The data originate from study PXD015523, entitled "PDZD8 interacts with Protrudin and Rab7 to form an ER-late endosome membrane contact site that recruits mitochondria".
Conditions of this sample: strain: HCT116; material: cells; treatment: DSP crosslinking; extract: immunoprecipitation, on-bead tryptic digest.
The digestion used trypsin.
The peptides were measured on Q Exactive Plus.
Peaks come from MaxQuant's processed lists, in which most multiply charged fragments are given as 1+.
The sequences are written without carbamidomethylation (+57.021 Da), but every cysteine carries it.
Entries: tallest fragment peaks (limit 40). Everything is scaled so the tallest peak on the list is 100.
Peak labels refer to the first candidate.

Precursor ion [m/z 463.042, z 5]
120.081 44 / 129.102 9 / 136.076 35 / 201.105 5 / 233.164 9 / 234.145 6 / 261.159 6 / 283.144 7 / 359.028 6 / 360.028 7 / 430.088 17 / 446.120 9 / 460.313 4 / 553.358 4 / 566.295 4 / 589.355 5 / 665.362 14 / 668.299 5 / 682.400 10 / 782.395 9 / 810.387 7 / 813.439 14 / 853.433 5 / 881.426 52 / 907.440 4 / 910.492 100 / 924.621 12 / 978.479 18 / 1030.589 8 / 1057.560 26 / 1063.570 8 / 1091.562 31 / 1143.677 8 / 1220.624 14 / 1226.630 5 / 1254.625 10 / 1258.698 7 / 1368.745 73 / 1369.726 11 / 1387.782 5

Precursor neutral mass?
2310.174 Da = 5 × (m/z − 1.00728).

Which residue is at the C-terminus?
Lysine, symbol K.

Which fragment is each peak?
120.081: Imm-F
129.102: y1-H2O
136.076: Imm-Y
553.358: y4
682.400: y5
782.395: a7
810.387: b7
813.439: y6
853.433: a8
881.426: b8
910.492: y7
978.479: b9
1057.560: y8
1063.570: a10
1091.562: b10
1220.624: y9
1226.630: a11
1254.625: b11

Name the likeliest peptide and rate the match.
NKDHPAFAPLYFPMELHRK
Reliability: high